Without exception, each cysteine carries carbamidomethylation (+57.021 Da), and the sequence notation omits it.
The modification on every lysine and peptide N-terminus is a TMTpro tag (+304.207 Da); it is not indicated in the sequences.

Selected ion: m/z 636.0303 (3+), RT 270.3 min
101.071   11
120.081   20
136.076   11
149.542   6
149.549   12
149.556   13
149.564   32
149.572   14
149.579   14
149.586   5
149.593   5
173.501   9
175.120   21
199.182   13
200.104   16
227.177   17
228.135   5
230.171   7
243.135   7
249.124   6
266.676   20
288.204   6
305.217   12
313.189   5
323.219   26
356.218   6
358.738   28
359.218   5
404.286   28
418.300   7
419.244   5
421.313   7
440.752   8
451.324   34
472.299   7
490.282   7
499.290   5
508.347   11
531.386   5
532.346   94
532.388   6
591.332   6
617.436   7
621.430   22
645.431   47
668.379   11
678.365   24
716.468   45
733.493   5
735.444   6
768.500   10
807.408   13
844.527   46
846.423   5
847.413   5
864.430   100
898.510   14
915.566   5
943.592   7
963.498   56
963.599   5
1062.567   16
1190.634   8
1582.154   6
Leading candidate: VQIAQVVGESTAMLR (firm)
Modified residues: only the fixed ones; Monoisotopic mass: 1905.0678 Da; Bond coverage: 14 of 14; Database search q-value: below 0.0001; Protein's organism: Mus musculus; Measured neutral mass: 1905.069 Da
Assignments: 101.071 (Q immonium); 175.120 (y1); 200.104 (AQ internal); 228.135 (QV internal); 288.204 (y2); 305.217 (tag ion); 313.189 (QIA internal); 404.286 (b1); 419.244 (y3); 490.282 (y4); 532.346 (b2); 591.332 (y5); 617.436 (a3); 645.431 (b3); 678.365 (y6); 716.468 (b4); 807.408 (y7); 844.527 (b5); 846.423 (y8-H2O); 847.413 (y8-NH3); 864.430 (y8); 943.592 (b6); 963.498 (y9); 1062.567 (y10); 1190.634 (y11)

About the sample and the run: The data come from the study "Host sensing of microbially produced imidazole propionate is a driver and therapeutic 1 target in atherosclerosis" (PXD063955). The sample derives from Mus musculus. The proteins underwent trypsin digestion. Measured on Orbitrap Fusion (HCD).